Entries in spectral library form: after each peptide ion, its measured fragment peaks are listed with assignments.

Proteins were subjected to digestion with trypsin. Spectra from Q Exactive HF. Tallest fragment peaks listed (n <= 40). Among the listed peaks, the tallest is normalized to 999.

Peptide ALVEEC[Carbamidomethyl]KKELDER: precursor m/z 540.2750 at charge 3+
157.133 954 a2
175.119 335 y1
185.128 502 b2
201.123 87
304.161 996 y2
399.709 34
478.900 91 y11+++
594.788 36 y9-H2O++
603.792 121 y9++
659.307 197 y10-H2O++
661.314 190 y5
668.314 523 y10++
688.362 120
717.849 999 y11++
774.387 33 y12++
789.413 139 y6
816.418 123
1131.540 85
Conf.: almost certain